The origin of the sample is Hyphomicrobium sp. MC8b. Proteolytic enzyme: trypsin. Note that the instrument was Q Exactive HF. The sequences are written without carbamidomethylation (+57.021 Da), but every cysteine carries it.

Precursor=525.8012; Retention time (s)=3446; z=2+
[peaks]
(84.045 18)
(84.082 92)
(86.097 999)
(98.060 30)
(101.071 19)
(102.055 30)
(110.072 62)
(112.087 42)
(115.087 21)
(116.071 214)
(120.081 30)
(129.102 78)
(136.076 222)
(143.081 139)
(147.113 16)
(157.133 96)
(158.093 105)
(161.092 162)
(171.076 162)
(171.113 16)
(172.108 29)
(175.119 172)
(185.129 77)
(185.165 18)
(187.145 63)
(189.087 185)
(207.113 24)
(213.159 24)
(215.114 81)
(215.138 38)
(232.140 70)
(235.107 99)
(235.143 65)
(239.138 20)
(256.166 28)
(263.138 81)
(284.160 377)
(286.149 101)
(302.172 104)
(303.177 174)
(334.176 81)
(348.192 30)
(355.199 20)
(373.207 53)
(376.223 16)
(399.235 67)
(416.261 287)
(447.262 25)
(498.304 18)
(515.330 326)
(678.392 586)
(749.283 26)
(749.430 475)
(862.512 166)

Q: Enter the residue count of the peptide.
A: A total of 10 residues.

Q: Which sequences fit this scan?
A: STLAYVLAGR
Confidence: confident, 99%

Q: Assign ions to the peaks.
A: 86.097 Imm-L/I, 678.392 y6, 749.430 y7, 284.160 b3-18, 515.330 y5, 416.261 y4, 136.076 Imm-Y, 189.087 b2, 303.177 y3, 175.119 y1, 862.512 y8, 171.076 b2-18, 161.092 a2, 158.093 y1-17, 302.172 b3, 286.149 y3-17, 235.107 internal-AY, 157.133 internal-LA-28, 263.138 internal-YV, 215.114 y2-17, 334.176 internal-AYV, 185.129 internal-LA, 232.140 y2, 399.235 y4-17, 235.143 internal-YV-28, 187.145 internal-TL-28, 373.207 b4, 112.087 Imm-R-17, 215.138 internal-TL, 348.192 internal-LAY, 447.262 internal-LAYV, 213.159 internal-VL, 207.113 internal-AY-28, 355.199 b4-18, 498.304 y5-17, 185.165 internal-VL-28, 376.223 internal-YVL